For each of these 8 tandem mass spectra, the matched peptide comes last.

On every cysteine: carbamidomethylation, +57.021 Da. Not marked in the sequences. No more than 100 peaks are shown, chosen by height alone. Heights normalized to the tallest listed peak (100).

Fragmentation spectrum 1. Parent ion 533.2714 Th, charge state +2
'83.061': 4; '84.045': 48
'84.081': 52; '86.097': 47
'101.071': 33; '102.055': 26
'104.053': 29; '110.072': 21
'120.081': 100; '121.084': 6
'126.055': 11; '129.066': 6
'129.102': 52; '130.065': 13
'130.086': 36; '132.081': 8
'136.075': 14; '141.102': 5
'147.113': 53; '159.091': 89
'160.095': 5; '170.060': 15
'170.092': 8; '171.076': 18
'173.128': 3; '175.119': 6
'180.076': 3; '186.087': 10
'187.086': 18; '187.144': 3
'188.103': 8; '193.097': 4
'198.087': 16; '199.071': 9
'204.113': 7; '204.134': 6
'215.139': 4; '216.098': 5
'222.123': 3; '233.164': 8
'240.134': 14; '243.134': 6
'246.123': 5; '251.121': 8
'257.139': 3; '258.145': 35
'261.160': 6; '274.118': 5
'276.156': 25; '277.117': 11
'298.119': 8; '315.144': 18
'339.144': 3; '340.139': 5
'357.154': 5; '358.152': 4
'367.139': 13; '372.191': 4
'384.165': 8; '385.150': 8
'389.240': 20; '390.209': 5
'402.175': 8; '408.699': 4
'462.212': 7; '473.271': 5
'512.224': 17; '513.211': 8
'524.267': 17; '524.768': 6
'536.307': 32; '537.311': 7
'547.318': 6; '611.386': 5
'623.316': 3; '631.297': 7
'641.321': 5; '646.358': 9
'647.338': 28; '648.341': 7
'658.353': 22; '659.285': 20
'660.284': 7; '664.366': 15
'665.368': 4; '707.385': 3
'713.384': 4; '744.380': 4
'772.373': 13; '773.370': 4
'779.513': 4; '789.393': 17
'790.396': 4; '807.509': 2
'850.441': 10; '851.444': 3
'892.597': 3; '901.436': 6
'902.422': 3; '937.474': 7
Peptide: QSWQFLEK
How sure: 0.99
Precursor mass error: -0.8 ppm
Precursor neutral mass: 1064.528 Da
Peak assignments: E-H2O immonium (84.045), K-NH3 immonium (84.081), L/I immonium (86.097), a1 (101.071), E immonium (102.055), F immonium (120.081), F immonium M+1 (121.084), y1-H2O (129.102), y1-NH3 (130.086), y1 (147.113), W immonium (159.091), W immonium M+1 (160.095), a2 (188.103), b2-H2O (198.087), b2-NH3 (199.071), int(LE-CO) (215.139), b2 (216.098), int(FL-CO) (233.164), int(LE) (243.134), int(SW-CO) (246.123), y2-H2O (258.145), int(FL) (261.160), int(SW) (274.118), y2 (276.156), int(WQ) (315.144), b3-H2O (384.165), b3-NH3 (385.150), y3 (389.240), b3 (402.175), int(WQF) (462.212), b4-H2O (512.224), b4-NH3 (513.211), precursor-H2O 2+ (524.267), precursor-H2O 2+ M+1 (524.768), y4 (536.307), y4 M+1 (537.311), y5-H2O (646.358), y5-NH3 (647.338), y5-NH3 M+1 (648.341), b5-H2O (659.285), b5-H2O M+1 (660.284), y5 (664.366), y5 M+1 (665.368), b6-H2O (772.373), b6-H2O M+1 (773.370), y6 (850.441), y6 M+1 (851.444), b7-H2O (901.436), y7 (937.474)

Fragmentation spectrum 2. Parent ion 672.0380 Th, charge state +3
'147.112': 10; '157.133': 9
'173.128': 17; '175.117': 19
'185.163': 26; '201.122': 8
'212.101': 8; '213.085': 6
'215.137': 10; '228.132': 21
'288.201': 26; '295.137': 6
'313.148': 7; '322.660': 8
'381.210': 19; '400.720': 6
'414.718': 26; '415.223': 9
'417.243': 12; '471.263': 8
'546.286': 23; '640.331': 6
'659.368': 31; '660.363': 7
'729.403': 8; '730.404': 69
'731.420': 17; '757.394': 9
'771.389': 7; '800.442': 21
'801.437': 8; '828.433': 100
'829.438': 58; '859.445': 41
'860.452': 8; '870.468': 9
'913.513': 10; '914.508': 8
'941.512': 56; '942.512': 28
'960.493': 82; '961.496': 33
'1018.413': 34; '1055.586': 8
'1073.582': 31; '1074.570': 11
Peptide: FRDGAPLAILTEALEELR
How sure: 0.99
Precursor mass error: +1.3 ppm
Precursor neutral mass: 2013.092 Da
Peak assignments: y1 (175.117), int(LT) (215.137), y2 (288.201), b6 2+ (322.660), b8 2+ (414.718), b8 2+ M+1 (415.223), y3 (417.243), b9 2+ (471.263), y4 (546.286), y5 (659.368), a7 (729.403), y6 (730.404), b7 (757.394), b8 (828.433), b8 M+1 (829.438), y7 (859.445), y7 M+1 (860.452), a9 (913.513), b9 (941.512), b9 M+1 (942.512), y8 (960.493), y8 M+1 (961.496), y9 (1073.582)

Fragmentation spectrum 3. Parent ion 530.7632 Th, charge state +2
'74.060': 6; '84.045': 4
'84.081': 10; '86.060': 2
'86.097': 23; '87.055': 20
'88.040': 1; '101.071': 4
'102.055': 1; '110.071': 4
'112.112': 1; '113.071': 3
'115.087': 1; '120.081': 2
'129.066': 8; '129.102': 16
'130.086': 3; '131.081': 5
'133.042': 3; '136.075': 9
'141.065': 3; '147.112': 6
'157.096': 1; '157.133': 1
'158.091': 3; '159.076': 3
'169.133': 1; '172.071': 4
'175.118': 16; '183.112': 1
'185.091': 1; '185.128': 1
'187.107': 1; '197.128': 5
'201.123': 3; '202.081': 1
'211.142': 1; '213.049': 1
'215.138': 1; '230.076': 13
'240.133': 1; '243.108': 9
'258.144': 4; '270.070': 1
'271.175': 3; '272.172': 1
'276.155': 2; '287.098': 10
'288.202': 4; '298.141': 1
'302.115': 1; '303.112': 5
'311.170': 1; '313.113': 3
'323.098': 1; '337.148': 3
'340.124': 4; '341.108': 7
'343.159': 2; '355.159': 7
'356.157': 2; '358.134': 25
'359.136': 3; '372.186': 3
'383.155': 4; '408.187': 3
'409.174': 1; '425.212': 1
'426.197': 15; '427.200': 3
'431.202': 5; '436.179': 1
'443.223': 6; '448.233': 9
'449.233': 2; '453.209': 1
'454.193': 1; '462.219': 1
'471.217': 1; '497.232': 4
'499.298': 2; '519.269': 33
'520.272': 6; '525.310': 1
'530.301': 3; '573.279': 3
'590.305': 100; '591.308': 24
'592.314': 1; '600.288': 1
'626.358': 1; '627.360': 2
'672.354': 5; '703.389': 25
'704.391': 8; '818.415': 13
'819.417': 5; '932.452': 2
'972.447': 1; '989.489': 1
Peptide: AGNDIAACLR
How sure: 0.99
Precursor mass error: -1.2 ppm
Precursor neutral mass: 1059.512 Da
Peak assignments: L/I immonium (86.097), N immonium (87.055), D immonium (88.040), a2 (101.071), b2 (129.066), C(cam) immonium (133.042), int(IA-CO) (157.133), y1-NH3 (158.091), int(GN) (172.071), y1 (175.118), int(IA) (185.128), int(ND-CO) (202.081), int(ND) (230.076), b3 (243.108), y2-NH3 (271.175), int(GND) (287.098), y2 (288.202), int(AAC) (303.112), b4-H2O (340.124), b4-NH3 (341.108), int(NDI) (343.159), b4 (358.134), b4 M+1 (359.136), y3-NH3 (431.202), a5 (443.223), y3 (448.233), y3 M+1 (449.233), b5-H2O (453.209), b5-NH3 (454.193), b5 (471.217), y4 (519.269), y4 M+1 (520.272), y5-NH3 (573.279), y5 (590.305), y5 M+1 (591.308), y5 M+2 (592.314), y6 (703.389), y6 M+1 (704.391), y7 (818.415), y7 M+1 (819.417), y8 (932.452), y9-NH3 (972.447)

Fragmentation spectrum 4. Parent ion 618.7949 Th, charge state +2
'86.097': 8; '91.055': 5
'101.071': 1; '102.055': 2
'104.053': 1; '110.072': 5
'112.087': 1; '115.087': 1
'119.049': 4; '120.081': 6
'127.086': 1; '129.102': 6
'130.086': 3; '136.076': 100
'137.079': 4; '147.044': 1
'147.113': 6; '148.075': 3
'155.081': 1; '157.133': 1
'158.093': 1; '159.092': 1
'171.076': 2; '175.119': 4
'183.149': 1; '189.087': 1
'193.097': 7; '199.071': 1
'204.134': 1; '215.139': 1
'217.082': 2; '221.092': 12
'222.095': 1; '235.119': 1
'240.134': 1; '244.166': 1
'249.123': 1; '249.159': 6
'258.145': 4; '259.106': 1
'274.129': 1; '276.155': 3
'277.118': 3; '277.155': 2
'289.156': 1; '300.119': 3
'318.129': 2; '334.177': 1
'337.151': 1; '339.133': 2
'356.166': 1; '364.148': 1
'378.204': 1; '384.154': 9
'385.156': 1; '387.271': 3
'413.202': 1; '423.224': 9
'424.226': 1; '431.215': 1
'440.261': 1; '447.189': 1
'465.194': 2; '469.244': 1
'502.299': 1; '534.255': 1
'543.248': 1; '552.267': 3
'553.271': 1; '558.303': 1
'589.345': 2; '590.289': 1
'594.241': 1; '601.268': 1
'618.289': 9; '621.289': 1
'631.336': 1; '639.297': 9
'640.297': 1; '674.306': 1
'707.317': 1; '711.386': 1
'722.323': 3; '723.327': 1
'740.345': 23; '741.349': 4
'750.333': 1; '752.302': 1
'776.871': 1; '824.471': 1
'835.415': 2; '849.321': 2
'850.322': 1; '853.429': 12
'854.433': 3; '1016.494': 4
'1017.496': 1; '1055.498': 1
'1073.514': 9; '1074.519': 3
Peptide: YGYLTSEFEK
How sure: 0.99
Precursor mass error: +3.4 ppm
Precursor neutral mass: 1235.575 Da
Peak assignments: L/I immonium (86.097), E immonium (102.055), F immonium (120.081), y1-H2O (129.102), y1-NH3 (130.086), Y immonium (136.076), Y immonium M+1 (137.079), y1 (147.113), int(TS-H2O) (171.076), int(TS) (189.087), a2 (193.097), int(SE-H2O) (199.071), int(LT) (215.139), int(SE) (217.082), b2 (221.092), b2 M+1 (222.095), int(EF-CO) (249.123), int(YL-CO) (249.159), y2-H2O (258.145), int(EF-H2O) (259.106), y2 (276.155), int(EF) (277.118), int(YL) (277.155), int(TSE-H2O) (300.119), int(TSE) (318.129), int(GYL) (334.177), int(SEF) (364.148), int(YLT) (378.204), b3 (384.154), b3 M+1 (385.156), y3 (423.224), y3 M+1 (424.226), int(LTSE) (431.215), int(TSEF) (465.194), y4-H2O (534.255), y4 (552.267), y4 M+1 (553.271), y5-H2O (621.289), y5 (639.297), y5 M+1 (640.297), y6 (740.345), y6 M+1 (741.349), y7-H2O (835.415), y7 (853.429), y7 M+1 (854.433), y8 (1016.494), y8 M+1 (1017.496), y9-H2O (1055.498), y9 (1073.514), y9 M+1 (1074.519)

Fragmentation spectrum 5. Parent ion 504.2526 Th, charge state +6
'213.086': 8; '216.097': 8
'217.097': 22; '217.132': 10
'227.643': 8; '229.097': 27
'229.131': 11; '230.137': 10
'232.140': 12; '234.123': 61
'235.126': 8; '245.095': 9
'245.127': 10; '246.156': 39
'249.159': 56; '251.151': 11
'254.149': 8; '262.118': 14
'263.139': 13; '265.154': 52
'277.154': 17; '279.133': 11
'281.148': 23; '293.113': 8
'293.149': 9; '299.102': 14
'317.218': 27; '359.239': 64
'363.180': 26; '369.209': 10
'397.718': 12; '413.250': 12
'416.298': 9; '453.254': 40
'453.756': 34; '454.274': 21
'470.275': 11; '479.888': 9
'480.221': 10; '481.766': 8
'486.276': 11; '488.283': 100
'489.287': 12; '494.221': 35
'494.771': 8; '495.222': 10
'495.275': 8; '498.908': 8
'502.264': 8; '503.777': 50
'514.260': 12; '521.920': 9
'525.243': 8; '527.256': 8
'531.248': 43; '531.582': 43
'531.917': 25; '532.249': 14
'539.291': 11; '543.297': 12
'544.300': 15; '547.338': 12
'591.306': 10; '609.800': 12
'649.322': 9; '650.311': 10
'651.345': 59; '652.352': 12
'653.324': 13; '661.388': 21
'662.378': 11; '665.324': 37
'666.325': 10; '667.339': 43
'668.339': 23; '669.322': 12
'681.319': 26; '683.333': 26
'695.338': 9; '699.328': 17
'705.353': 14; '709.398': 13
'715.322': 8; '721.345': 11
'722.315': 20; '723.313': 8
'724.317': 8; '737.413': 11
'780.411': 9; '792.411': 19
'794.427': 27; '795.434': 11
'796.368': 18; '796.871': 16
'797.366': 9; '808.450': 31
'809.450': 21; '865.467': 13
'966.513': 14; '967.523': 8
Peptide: NFAGPVSQHNYRPGYHTQTAGPWHLGK
How sure: 0.90
Precursor mass error: +4.3 ppm
Precursor neutral mass: 3019.472 Da
Peak assignments: y4 2+ (227.643), a2 (234.123), a2 M+1 (235.126), b2-NH3 (245.095), b2 (262.118), y3 (317.218), y6 2+ (369.209), y7 2+ (397.718), y4 (454.274), y6 (737.413), y7 (794.427), y7 M+1 (795.434), y8 (865.467), y9 (966.513), y9 M+1 (967.523)

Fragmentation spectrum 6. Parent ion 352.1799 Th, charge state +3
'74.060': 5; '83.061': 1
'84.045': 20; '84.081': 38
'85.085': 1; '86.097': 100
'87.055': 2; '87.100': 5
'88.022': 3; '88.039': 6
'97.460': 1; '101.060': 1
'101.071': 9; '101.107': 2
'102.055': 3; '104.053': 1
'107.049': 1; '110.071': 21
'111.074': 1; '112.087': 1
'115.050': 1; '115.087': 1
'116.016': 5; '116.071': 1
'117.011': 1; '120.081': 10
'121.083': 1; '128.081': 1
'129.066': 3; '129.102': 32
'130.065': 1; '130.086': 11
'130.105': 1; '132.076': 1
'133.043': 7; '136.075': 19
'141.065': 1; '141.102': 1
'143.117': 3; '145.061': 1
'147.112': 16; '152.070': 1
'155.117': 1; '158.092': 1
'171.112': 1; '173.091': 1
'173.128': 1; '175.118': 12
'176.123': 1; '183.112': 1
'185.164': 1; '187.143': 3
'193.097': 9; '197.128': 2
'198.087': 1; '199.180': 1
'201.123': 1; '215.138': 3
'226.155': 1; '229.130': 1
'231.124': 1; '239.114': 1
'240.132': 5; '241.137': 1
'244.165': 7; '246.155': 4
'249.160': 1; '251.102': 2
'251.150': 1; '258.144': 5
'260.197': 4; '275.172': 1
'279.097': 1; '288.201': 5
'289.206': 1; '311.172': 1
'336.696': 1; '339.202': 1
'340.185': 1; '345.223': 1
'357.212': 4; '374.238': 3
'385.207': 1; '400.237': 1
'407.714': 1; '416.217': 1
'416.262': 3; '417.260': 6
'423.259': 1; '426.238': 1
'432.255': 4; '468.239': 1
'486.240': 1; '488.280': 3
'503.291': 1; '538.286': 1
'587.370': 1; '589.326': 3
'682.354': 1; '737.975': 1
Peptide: KEVCDYIK
How sure: 0.95
Precursor mass error: +1.3 ppm
Precursor neutral mass: 1053.518 Da
Peak assignments: y1 2+ (74.060), E-H2O immonium (84.045), K-NH3 immonium (84.081), K-NH3 immonium M+1 (85.085), L/I immonium (86.097), L/I immonium M+1 (87.100), D immonium (88.039), a1 (101.107), E immonium (102.055), y1-H2O (129.102), y1-NH3 (130.086), y1-H2O M+1 (130.105), C(cam) immonium (133.043), Y immonium (136.075), y1 (147.112), b2-H2O (240.132), b2-H2O M+1 (241.137), int(DY-CO) (251.102), b2 (258.144), y2 (260.197), int(DY) (279.097), b3-H2O (339.202), b3-NH3 (340.185), b3 (357.212), y3 (423.259), y4 (538.286)

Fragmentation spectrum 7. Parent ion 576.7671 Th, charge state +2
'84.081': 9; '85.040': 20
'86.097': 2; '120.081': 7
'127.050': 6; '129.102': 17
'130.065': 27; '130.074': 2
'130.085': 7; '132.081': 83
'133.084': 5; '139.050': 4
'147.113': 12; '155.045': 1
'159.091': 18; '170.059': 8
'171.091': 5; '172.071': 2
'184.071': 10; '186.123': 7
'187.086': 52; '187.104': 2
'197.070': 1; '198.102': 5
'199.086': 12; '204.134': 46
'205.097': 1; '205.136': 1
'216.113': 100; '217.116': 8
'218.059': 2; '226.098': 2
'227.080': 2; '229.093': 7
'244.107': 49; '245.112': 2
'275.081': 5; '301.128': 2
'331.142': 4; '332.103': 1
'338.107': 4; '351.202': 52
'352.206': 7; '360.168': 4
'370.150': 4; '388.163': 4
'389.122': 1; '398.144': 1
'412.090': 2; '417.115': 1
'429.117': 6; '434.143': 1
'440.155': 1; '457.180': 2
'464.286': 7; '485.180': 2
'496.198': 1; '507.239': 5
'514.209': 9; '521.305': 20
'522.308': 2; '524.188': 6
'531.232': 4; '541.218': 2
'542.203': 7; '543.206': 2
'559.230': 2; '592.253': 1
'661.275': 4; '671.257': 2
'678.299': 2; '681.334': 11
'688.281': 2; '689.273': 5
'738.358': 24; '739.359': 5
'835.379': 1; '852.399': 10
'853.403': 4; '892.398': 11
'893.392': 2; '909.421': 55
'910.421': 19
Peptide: GWGNGCGLFGK
How sure: 0.99
Precursor mass error: +1.2 ppm
Precursor neutral mass: 1151.520 Da
Peak assignments: K-NH3 immonium (84.081), L/I immonium (86.097), F immonium (120.081), y1-H2O (129.102), y1-NH3 (130.085), y1 (147.113), W immonium (159.091), int(GN) (172.071), y2-H2O (186.123), y2 (204.134), int(FG) (205.097), y2 M+1 (205.136), a2 (216.113), a2 M+1 (217.116), int(GC) (218.059), b2-H2O (226.098), int(GNG) (229.093), b2 (244.107), b2 M+1 (245.112), int(GCG) (275.081), b3 (301.128), int(CGL) (331.142), int(NGC) (332.103), y3 (351.202), y3 M+1 (352.206), int(GCGL) (388.163), int(GNGC) (389.122), b4-NH3 (398.144), y4 (464.286), y5 (521.305), y5 M+1 (522.308), y6 (681.334), y7 (738.358), y7 M+1 (739.359), y8-NH3 (835.379), y8 (852.399), y8 M+1 (853.403), y9-NH3 (892.398), y9 (909.421), y9 M+1 (910.421)

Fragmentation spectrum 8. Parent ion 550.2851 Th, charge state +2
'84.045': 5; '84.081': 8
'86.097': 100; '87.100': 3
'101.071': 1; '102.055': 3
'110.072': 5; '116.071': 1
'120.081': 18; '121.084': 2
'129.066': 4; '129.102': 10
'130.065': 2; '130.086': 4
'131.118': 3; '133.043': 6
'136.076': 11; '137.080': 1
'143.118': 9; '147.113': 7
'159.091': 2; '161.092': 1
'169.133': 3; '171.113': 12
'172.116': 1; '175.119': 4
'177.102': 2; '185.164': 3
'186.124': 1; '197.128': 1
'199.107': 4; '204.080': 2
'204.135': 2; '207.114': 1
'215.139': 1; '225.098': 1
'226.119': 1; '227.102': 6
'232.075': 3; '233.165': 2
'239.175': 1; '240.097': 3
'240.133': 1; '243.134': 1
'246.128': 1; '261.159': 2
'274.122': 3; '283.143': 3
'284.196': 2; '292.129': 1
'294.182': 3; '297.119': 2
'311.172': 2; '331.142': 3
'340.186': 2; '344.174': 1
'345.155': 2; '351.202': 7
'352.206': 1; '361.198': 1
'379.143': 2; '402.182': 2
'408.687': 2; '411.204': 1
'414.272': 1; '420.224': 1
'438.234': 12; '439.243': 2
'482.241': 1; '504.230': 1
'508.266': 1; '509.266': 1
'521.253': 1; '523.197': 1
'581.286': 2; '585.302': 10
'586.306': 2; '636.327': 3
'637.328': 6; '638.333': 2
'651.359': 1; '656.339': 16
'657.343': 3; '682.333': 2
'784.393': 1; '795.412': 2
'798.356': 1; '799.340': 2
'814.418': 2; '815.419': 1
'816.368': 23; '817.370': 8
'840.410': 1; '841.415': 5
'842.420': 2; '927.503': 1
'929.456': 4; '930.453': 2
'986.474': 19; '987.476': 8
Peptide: IGLCAFSGFK
How sure: 0.99
Precursor mass error: +2.2 ppm
Precursor neutral mass: 1098.556 Da
Peak assignments: K-NH3 immonium (84.081), L/I immonium (86.097), L/I immonium M+1 (87.100), F immonium (120.081), F immonium M+1 (121.084), y1-H2O (129.102), y1-NH3 (130.086), C(cam) immonium (133.043), a2 (143.118), y1 (147.113), b2 (171.113), b2 M+1 (172.116), int(CA-CO) (204.080), int(CA) (232.075), int(LC-CO) (246.128), int(LC) (274.122), b3 (284.196), int(FSG) (292.129), y2 (294.182), int(GLC) (331.142), y3 (351.202), y3 M+1 (352.206), int(CAF) (379.143), int(GLCA) (402.182), y7 2+ (408.687), y4-H2O (420.224), y4 (438.234), y5 (585.302), y5 M+1 (586.306), y6 (656.339), y6 M+1 (657.343), y7-H2O (798.356), y7-NH3 (799.340), y7 (816.368), y7 M+1 (817.370), y8 (929.456), y8 M+1 (930.453), y9 (986.474), y9 M+1 (987.476)

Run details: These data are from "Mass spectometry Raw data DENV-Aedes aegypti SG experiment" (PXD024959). The study covers Aedes aegypti and Dengue virus. The enzyme used for digestion was trypsin.